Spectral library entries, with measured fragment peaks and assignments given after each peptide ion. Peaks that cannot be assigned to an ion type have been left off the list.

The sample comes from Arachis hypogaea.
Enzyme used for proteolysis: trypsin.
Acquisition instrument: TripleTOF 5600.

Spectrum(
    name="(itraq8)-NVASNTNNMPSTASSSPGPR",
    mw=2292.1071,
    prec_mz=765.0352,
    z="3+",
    peak_mz=[409.215,419.251,426.248,513.272,518.333,600.322,676.398,758.386,790.437,842.396,859.438,873.468,946.454,987.531,1005.533,1025.527,1026.510,1043.520,1119.597,1250.622],
    y=[15,51,21,13,40,23,8,21,32,9,27,13,8,8,31,17,14,100,27,10],
    ann=["y4-NH3","b1","y4","y5","b2","y6","b4","y8","b5","y9-NH3","y9","b6-H2O","y10","b7-H2O","b7","y11-H2O","y11-NH3","y11","b8","b9"]
)
Match confidence: almost certain, 99%

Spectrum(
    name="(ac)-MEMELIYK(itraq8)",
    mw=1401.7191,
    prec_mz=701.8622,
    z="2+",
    peak_mz=[303.101,434.144,451.317,563.185,614.385,676.256],
    y=[72,35,100,50,69,12],
    ann=["b2","b3","y1","b4","y2","b5"]
)
Match confidence: almost certain, 99%

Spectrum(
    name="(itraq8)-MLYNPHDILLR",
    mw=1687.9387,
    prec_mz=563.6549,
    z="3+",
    peak_mz=[110.069,136.073,175.117,408.263,436.255,514.374,549.336,629.408,684.411,712.406,766.448,826.434,863.502],
    y=[56,96,85,14,100,37,47,30,18,17,20,26,29],
    ann=["immonium H","immonium Y","y1","a1","b1","y4","b2","y5","a3","b3","y6","b4","y7"]
)
Match confidence: almost certain, 99%

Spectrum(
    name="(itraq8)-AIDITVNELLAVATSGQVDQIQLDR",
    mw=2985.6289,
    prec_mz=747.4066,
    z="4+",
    peak_mz=[175.116,273.117,290.145,305.211,376.248,403.232,489.336,514.267,531.290,644.378,717.434,755.412,772.436,800.483,818.494,887.449,899.539,917.571,986.529,1160.661,1359.679],
    y=[82,28,27,30,62,30,54,25,56,22,41,52,76,62,93,100,58,39,32,42,38],
    ann=["y1","y2-NH3","y2","whole tag","b1","y3","b2","y4-NH3","y4","y5","b4","y6-NH3","y6","b5-H2O","b5","y7","b6-H2O","b6","y8","b8","y12"]
)
Match confidence: almost certain, 99%

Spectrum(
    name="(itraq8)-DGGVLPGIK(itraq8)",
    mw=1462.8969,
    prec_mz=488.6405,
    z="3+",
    peak_mz=[155.079,268.165,420.234,451.314,477.255,506.281,534.282,564.408,621.416,633.348,718.479,746.427],
    y=[28,5,40,57,16,10,100,12,36,62,29,21],
    ann=["int. PG","int. LPG","b1","y1","b2","a3","b3","y2","y3","b4","y4","b5"]
)
Match confidence: almost certain, 99%